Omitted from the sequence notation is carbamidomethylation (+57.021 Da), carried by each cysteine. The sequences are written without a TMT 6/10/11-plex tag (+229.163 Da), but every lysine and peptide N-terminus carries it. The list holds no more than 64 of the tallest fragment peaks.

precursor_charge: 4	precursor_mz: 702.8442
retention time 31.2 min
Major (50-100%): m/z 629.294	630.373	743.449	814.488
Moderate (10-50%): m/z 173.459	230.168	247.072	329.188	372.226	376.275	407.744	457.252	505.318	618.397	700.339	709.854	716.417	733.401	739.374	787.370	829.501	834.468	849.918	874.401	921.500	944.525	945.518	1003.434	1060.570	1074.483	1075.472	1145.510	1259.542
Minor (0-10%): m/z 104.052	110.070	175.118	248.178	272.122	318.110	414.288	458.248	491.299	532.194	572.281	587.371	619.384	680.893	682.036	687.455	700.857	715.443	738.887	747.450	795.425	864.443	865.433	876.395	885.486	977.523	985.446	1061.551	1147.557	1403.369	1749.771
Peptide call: ALSELAMDSSTTLNAAESSAGDGAGPR
ID confidence: 99%
Could also be: none
Modifications: only the fixed ones
Calculated monoisotopic mass: 2807.3446 Da
Stretches of unproven order: A1-L2, S3-E4, S9-L13, G23-A24, G25-P26
Peak assignments:
  104.05 M immonium
  175.12 y1
  230.17 whole tag
  247.07 MD internal
  272.12 AAE internal
  318.11 AMD internal
  329.19 y3
  414.29 b2
  457.25 y5
  572.28 y6
  629.29 y7
  630.37 b4
  700.34 y8
  743.45 b5
  787.37 y9
  814.49 b6
  874.40 y10
  945.52 b7
  985.45 y11-H2O
  1003.43 y11
  1060.57 b8
  1074.48 y12
  1145.51 y13
  1259.54 y14

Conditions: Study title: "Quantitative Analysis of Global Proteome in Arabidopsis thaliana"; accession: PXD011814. Species of origin: Arabidopsis thaliana. Digestion: trypsin. For these measurements the instrument was Q Exactive and fragmentation was done by HCD.